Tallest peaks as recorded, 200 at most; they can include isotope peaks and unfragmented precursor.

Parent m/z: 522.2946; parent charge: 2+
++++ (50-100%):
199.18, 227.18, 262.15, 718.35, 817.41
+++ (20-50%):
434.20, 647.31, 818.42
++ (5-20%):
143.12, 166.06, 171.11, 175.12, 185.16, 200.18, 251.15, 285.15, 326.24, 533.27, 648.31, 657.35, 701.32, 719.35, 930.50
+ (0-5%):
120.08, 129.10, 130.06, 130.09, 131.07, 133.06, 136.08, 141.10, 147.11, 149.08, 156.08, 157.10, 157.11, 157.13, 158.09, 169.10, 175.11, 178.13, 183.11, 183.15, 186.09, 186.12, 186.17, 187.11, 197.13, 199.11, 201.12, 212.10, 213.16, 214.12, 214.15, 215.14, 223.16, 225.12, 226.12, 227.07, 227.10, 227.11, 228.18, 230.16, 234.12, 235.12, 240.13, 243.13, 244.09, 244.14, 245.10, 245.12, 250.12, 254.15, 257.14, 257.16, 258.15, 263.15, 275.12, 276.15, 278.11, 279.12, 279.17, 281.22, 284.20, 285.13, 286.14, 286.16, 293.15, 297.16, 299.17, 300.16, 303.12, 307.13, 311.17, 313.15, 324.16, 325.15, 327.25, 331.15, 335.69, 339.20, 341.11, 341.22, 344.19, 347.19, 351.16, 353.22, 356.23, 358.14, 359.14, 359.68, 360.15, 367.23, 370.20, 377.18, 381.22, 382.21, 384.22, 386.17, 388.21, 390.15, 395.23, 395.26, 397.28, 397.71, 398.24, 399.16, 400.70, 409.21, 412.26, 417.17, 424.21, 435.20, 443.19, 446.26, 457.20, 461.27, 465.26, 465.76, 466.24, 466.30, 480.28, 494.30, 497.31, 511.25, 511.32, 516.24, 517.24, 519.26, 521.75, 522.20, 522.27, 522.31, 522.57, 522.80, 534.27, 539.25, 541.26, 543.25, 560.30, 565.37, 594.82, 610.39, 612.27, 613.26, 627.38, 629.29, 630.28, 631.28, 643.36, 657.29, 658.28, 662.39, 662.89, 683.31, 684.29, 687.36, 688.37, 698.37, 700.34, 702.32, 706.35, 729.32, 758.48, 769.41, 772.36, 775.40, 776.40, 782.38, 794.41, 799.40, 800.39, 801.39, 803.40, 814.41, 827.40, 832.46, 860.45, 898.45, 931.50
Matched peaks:
129.10	internal VG-CO
143.12	internal VA-CO
157.10	internal VG
157.11	y1-H2O
158.09	y1-NH3
171.11	internal VA
175.12	y1
185.16	internal LV-CO
186.09	internal AN
186.12	internal NV-CO
186.17	internal LV-CO M+1
199.18	a2
200.18	a2 M+1
213.16	internal LV
214.12	internal NV
227.18	b2
228.18	b2 M+1
244.14	y2-H2O
245.12	y2-NH3
262.15	y2
263.15	y2 M+1
284.20	internal LVA
285.15	internal VAN
286.16	internal VAN M+1
324.16	y6++
326.24	b3
327.25	b3 M+1
351.16	y7-NH3++
359.68	y7++
360.15	y3-NH3
377.18	y3
384.22	internal VANV
386.17	internal NVGD
397.28	b4
398.24	internal LVAN
400.70	y8-NH3++
409.21	y8++
417.17	y4-NH3
434.20	y4
435.20	y4 M+1
494.30	b5-NH3
511.32	b5
516.24	y5-NH3
517.24	y5-NH3 M+1
533.27	y5
534.27	y5 M+1
610.39	b6
629.29	y6-H2O
630.28	y6-NH3
631.28	y6-NH3 M+1
647.31	y6
648.31	y6 M+1
700.34	y7-H2O
701.32	y7-NH3
702.32	y7-NH3 M+1
718.35	y7
719.35	y7 M+1
799.40	y8-H2O
800.39	y8-NH3
801.39	y8-NH3 M+1
817.41	y8
818.42	y8 M+1
930.50	y9
931.50	y9 M+1
Sequence: LLVANVGDSR - highly likely, 90% / LIVANVGDSR - less likely, 10%
These differ only by I and L, which have the same mass.
Molecular formula: C44H78N14O15
Precursor error: -2.4 ppm
Share of listed intensity explained: 80%
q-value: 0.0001
Measured neutral mass: 1042.575 Da

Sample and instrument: Species: Marchantia polymorpha. Digestion enzyme: trypsin. Tandem mass spectra were obtained on Orbitrap Exploris 480 by means of HCD fragmentation.